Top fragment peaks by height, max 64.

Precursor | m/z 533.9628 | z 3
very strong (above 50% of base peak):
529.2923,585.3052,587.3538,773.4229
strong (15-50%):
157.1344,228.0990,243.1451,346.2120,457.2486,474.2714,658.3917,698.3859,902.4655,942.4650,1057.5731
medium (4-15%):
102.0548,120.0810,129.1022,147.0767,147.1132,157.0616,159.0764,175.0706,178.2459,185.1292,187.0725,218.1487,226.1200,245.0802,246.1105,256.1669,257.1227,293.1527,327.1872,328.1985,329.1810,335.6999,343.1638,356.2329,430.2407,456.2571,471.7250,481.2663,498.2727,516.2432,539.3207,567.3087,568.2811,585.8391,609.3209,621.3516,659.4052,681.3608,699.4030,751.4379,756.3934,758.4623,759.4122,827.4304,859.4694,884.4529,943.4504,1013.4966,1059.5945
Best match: SSAIAIPTHLYGLEK
Certainty: 99%
Molecular formula: C73H118N18O22 | Error: -0.1 ppm | Matched intensity: 25% | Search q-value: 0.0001
Fragment ions:
529.2923	y9++
1057.5731	y9
228.0990	b3-H2O
256.1669	internal-AIA
430.2407	y7++
102.0548	immonium E
147.1132	y1
129.1022	y1-H2O
246.1105	b3
585.8391	y10++
859.4694	y7
147.0767	a2
175.0706	b2
621.3516	y11++
609.3209	y5
157.0616	b2-H2O
Probably co-isolated: NKLNDLEDALQQAK (3+), giving b2 243.1451, y3 346.2120, b3 356.2329, y4 474.2714, b5 585.3052, y5 587.3538, y6 658.3917, b6 698.3859, y7 773.4229, b7 827.4304, y8 902.4655, b9 1013.4966

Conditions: Sample conditions: organism: Saccharomyces cerevisiae. Proteolytic enzyme: trypsin. Fragment ions were generated by HCD.